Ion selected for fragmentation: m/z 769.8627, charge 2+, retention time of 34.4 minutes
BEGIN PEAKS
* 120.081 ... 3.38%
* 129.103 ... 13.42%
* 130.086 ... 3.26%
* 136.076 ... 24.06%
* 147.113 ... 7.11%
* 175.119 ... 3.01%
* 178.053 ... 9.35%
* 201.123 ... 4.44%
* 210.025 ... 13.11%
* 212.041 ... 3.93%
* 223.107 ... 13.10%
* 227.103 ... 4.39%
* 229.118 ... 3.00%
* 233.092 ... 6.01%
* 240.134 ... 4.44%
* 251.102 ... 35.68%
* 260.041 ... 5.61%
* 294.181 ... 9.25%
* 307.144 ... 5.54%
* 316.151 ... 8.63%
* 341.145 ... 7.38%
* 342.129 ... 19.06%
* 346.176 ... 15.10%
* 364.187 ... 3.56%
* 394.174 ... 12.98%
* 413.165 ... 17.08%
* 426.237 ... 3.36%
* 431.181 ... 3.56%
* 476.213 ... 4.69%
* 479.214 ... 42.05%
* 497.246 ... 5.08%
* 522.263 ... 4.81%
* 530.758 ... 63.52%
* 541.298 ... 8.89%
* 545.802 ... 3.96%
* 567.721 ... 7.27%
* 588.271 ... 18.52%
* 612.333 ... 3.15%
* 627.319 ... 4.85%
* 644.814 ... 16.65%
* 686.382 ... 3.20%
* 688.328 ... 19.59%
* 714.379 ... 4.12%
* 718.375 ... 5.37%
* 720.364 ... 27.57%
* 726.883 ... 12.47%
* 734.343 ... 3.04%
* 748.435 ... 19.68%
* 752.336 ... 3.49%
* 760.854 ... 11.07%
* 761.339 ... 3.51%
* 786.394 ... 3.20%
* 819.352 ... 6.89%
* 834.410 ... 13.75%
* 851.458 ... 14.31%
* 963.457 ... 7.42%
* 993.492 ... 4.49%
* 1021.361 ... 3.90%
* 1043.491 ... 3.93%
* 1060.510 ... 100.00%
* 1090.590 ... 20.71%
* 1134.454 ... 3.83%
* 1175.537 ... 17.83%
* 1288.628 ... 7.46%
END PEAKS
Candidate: YSLDPENPTKSC[Carbamidomethyl]K, secure
PTMs: carbamidomethylation on C12; Theoretical neutral mass: 1537.7083 Da; Mass error: +1.7 ppm; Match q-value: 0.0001
Peak annotations:
* 147.113 = y1
* 307.144 = y2
* 394.174 = y3
* 834.410 = y7
* 963.457 = y8
* 1060.510 = y9
* 530.758 = y9(2+)
* 1175.537 = y10
* 588.271 = y10(2+)
* 1288.628 = y11
* 644.814 = y11(2+)
* 688.328 = y12(2+)
* 251.102 = b2
* 364.187 = b3
* 479.214 = b4
* 819.352 = b7
* 129.103 = y1-H2O
* 130.086 = y1-NH3
* 1043.491 = y9-NH3
* 233.092 = b2-H2O
* 346.176 = b3-H2O
* 223.107 = a2
* 760.854 = precursor-H2O(2+)
* 201.123 = internal-SL
* 227.103 = internal-PE
* 229.118 = internal-LD
* 316.151 = internal-SLD
* 341.145 = internal-PEN
* 342.129 = internal-DPE
* 136.076 = imm(Y)

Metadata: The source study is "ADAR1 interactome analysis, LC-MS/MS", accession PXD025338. Sample species: Homo sapiens. The peptides come from proteins digested with trypsin. Data were collected with HCD fragmentation on Q Exactive.